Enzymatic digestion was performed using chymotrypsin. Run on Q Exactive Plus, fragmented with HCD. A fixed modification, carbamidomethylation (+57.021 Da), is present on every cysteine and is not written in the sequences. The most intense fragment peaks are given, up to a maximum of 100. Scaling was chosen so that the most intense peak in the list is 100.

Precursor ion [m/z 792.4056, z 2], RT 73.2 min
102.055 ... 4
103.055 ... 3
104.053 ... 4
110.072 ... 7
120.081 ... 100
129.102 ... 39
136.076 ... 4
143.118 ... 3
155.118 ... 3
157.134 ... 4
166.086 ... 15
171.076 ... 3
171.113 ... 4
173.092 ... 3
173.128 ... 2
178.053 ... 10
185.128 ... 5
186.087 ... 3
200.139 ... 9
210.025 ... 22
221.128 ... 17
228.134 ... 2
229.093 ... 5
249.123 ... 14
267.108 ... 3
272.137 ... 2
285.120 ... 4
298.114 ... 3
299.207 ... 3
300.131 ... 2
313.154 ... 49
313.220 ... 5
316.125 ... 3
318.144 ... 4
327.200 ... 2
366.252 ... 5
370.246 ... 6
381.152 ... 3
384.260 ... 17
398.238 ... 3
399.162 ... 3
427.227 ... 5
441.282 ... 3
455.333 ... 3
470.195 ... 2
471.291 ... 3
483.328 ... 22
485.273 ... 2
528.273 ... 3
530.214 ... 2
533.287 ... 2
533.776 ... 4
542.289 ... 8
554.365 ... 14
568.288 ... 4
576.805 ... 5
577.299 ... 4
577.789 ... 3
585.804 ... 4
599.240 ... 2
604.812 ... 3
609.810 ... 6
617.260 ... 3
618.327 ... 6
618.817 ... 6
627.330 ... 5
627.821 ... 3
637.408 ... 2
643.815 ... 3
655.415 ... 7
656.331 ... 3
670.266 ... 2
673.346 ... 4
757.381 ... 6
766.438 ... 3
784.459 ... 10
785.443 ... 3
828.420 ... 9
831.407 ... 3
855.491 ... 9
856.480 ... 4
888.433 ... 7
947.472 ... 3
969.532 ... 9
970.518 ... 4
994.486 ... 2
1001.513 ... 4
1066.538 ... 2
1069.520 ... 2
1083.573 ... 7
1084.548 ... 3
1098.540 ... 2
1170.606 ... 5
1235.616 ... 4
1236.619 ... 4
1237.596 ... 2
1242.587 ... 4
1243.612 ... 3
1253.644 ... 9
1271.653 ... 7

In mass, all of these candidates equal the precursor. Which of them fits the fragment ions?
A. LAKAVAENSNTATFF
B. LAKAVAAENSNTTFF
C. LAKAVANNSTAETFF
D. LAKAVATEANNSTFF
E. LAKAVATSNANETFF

Option D.

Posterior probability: 0.99
Ion assignments: 120.081 is immonium F, 313.154 is y2, 483.328 is b5, 221.128 is internal TF-CO, 384.260 is b4, 166.086 is y1, 554.365 is b6, 249.123 is internal TF, 784.459 is b8, 969.532 is b10, 1253.644 is b13-H2O, 200.139 is internal AK, 855.491 is b9, 542.289 is b11²⁺, 655.415 is b7, 1271.653 is b13, 1083.573 is b11, 370.246 is internal AKAV, 576.805 is b12-H2O²⁺, 366.252 is b4-H2O, 313.220 is b3, 185.128 is b2, 229.093 is internal NN, 627.330 is b13-H2O²⁺, 1170.606 is b12, 533.776 is b11-NH3²⁺, 157.134 is a2, 577.299 is b12-NH3²⁺, 585.804 is b12²⁺, 171.113 is internal AV, 102.055 is immonium E, 766.438 is b8-H2O, 186.087 is internal AN, 143.118 is internal AV-CO, 455.333 is a5, 627.821 is b13-NH3²⁺, 173.092 is internal AT, 298.114 is internal NNS-H2O, 299.207 is internal KAV, 316.125 is internal NNS, 300.131 is internal ANN, 533.287 is b11-H2O²⁺, 637.408 is b7-H2O, 485.273 is b10²⁺, 1066.538 is b11-NH3